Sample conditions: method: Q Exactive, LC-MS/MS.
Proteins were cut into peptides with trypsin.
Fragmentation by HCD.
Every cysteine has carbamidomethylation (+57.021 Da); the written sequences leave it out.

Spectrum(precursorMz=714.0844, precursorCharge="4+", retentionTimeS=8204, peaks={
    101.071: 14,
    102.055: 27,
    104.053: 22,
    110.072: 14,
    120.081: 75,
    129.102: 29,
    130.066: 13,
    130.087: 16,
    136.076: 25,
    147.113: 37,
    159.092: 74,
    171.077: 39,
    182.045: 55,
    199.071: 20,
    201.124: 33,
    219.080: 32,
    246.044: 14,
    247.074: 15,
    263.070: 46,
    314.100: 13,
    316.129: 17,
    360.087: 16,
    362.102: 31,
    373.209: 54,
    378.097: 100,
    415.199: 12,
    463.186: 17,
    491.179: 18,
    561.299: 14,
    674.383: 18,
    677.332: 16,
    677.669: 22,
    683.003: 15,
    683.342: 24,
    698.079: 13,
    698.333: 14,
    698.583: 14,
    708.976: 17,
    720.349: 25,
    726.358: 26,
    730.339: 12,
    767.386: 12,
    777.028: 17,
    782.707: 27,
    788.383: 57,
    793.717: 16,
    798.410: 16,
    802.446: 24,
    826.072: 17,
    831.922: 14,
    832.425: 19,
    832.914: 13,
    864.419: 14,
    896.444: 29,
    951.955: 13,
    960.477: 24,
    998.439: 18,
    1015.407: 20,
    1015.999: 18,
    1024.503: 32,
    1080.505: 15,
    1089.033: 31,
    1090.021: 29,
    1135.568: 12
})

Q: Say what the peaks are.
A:
101.07: imm. Q
102.06: imm. E
104.05: imm. M
129.10: y1-H2O+
130.07: y2-NH3++
130.09: y1-NH3+
147.11: y1+
159.09: imm. W
199.07: b2-CH4SO+
263.07: b2+
314.10: b3-CH4SO+
316.13: internal-WE
360.09: b3-H2O+
378.10: b3+
415.20: internal-DLW
463.19: a4+
491.18: b4+
561.30: y4+
674.38: y5+
683.34: y16+++
698.08: prec-CH4SO++++
698.33: prec-CH4SO++++ 13C
698.58: prec-CH4SO++++ 13C2
726.36: y17+++
788.38: y18+++
802.45: y6+
826.07: y19+++
831.92: y13++
832.43: y13++ 13C
864.42: y20+++
896.44: y14++
951.96: y15-NH3++
960.48: y15++
1016.00: y16-NH3++
1024.50: y16++
1080.51: y17-NH3++
1089.03: y17++
1135.57: y9+

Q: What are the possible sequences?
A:
  DM[Oxidation]DLWEQQEEERITTMQLEREK, probability 99%

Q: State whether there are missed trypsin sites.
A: Yes, 2; the enzyme did not cut after R12 and R20.